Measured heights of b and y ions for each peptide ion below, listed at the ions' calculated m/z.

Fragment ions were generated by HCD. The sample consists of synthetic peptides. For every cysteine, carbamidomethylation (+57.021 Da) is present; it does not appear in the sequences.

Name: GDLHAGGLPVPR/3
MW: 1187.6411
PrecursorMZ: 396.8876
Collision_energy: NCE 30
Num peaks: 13
173.06 1 b2
175.12 12 y1
234.65 44 y4^2+
272.17 73 y2
371.24 18 y3
409.71 1 b9^2+
423.20 7 b4
452.26 1 y9^2+
468.29 100 y4
494.24 6 b5
551.26 5 b6
608.28 38 b7
721.36 16 b8

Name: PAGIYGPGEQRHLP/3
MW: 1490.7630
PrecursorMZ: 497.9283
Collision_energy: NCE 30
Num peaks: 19
116.07 90 y1
169.10 43 b2
226.12 68 b3
229.15 29 y2
339.20 23 b4
467.25 33 y8^2+
495.76 41 y9^2+
502.27 19 b5
559.29 29 b6
577.29 50 y10^2+
632.32 100 b12^2+
650.37 32 y5
662.34 74 y12^2+
688.86 24 b13^2+
697.86 33 y13^2+
836.44 19 y7
933.49 16 y8
990.51 28 y9
1153.57 19 y10

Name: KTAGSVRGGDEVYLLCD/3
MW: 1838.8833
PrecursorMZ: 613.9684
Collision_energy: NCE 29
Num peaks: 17
134.04 13 y1
230.15 2 b2
294.08 82 y2
407.16 9 y3
465.24 3 b10^2+
520.24 2 y4
529.76 8 b11^2+
579.30 33 b12^2+
660.83 83 b13^2+
717.37 100 b14^2+
773.91 38 b15^2+
853.93 1 b16^2+
929.48 3 b10
1058.52 2 b11
1157.59 5 b12
1320.65 4 b13
1433.74 2 b14

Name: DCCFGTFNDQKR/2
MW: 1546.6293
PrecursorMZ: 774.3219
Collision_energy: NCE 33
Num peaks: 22
175.12 25 y1
276.06 43 b2
303.21 7 y2
404.21 1 y6^2+
431.27 30 y3
436.10 33 b3
454.73 1 y7^2+
483.24 4 y8^2+
546.30 10 y4
556.78 7 y9^2+
583.16 2 b4
636.79 17 y10^2+
640.19 2 b5
660.34 23 y5
716.81 13 y11^2+
741.23 2 b6
807.41 36 y6
908.46 26 y7
965.48 100 y8
1002.34 1 b8
1112.55 53 y9
1272.58 28 y10

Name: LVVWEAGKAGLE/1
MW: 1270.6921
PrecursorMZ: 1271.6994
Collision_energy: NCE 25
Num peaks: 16
213.16 3 b2
312.23 11 b3
498.31 19 b4
517.30 22 y5
574.32 38 y6
627.35 36 b5
645.36 43 y7
698.39 26 b6
755.41 15 b7
774.40 17 y8
883.50 40 b8
954.54 100 b9
960.48 30 y9
1011.56 28 b10
1059.55 15 y10
1124.65 68 b11

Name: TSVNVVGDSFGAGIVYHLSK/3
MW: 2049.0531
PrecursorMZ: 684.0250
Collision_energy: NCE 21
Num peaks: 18
147.11 3 y1
189.09 10 b2
234.14 3 y2
288.16 5 b3
402.20 7 b4
458.77 2 y8^2+
501.27 14 b5
600.34 6 b6
647.35 4 y5
697.36 4 y13^2+
725.87 46 y14^2+
746.42 5 y6
772.38 4 b8
775.40 100 y15^2+
824.94 17 y16^2+
881.96 57 y17^2+
931.49 23 y18^2+
975.01 4 y19^2+

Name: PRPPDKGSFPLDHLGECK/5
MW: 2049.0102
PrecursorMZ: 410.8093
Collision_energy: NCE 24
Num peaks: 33
127.58 1 b2^2+
147.11 6 y1
254.16 28 b2
279.15 2 b8^3+
282.15 2 b5^2+
303.65 6 y5^2+
307.14 13 y2
328.18 12 b9^3+
356.84 46 y9^3+
360.53 6 b10^3+
372.18 9 y6^2+
374.71 3 b7^2+
418.22 14 b8^2+
429.69 14 y7^2+
482.25 4 b13^3+
486.23 36 y8^2+
491.76 28 b9^2+
493.21 25 y4
534.76 100 y9^2+
540.29 2 b10^2+
563.29 6 b5
567.28 3 y15^3+
581.97 2 b16^3+
599.63 3 y16^3+
606.29 12 y5
608.29 2 y10^2+
680.32 2 y12^2+
691.39 2 b6
743.35 4 y6
744.37 3 y13^2+
748.41 2 b7
858.38 7 y7
971.46 3 y8

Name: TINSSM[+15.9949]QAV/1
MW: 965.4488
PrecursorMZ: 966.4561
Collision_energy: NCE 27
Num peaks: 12
215.14 6 b2
317.18 17 y3
329.18 16 b3
416.21 12 b4
464.22 60 y4
551.25 30 y5
638.28 21 y6
650.28 32 b6
752.32 69 y7
778.34 64 b7
849.38 100 b8
865.41 6 y8

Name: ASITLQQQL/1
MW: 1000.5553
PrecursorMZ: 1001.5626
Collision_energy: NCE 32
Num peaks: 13
132.10 6 y1
159.08 4 b2
260.16 29 y2
272.16 17 b3
373.21 100 b4
388.22 25 y3
486.29 36 b5
516.28 17 y4
614.35 26 b6
629.36 8 y5
730.41 4 y6
742.41 27 b7
870.47 8 b8

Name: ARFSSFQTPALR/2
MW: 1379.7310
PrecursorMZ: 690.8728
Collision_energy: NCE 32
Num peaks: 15
175.12 98 y1
228.15 30 b2
375.21 6 b3
456.29 39 y4
463.23 7 b8^2+
557.34 30 y5
685.40 29 y6
824.40 26 b7
832.47 40 y7
919.50 43 y8
925.45 55 b8
1006.53 60 y9
1093.54 31 b10
1153.60 100 y10
1206.63 50 b11

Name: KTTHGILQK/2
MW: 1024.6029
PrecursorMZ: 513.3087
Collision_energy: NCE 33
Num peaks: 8
147.11 36 y1
230.15 69 b2
275.17 5 y2
449.26 8 y8^2+
751.45 6 b7
796.47 80 y7
879.50 18 b8
897.52 100 y8

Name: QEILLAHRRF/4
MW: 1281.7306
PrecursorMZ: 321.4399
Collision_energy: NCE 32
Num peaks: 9
166.09 2 y1
258.11 3 b2
308.18 2 y4^2+
322.19 100 y2
343.70 10 y5^2+
371.19 4 b3
400.24 6 y6^2+
456.78 4 y7^2+
478.29 2 y3

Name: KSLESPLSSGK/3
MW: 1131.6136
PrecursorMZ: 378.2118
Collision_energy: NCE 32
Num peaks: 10
147.11 33 y1
204.13 38 y2
291.17 22 y3
294.67 8 y6^2+
329.22 4 b3
378.20 100 y4
458.26 5 b4
491.28 15 y5
545.29 25 b5
588.34 7 y6

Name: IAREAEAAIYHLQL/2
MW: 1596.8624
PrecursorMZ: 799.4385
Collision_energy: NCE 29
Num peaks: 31
132.10 1 y1
185.13 1 b2
260.16 6 y2
341.23 3 b3
371.20 1 b7^2+
373.24 5 y3
406.72 5 b8^2+
463.26 7 b9^2+
470.27 1 b4
510.30 16 y4
541.31 1 b5
544.79 4 b10^2+
613.32 100 b11^2+
669.86 54 b12^2+
670.35 24 b6
673.37 9 y5
707.38 1 y12^2+
733.89 55 b13^2+
741.39 3 b7
742.90 11 y13^2+
786.45 2 y6
812.43 15 b8
857.49 2 y7
925.51 32 b9
928.53 1 y8
1057.57 1 y9
1088.57 66 b10
1128.60 1 y10
1225.63 13 b11
1257.65 1 y11
1338.72 6 b12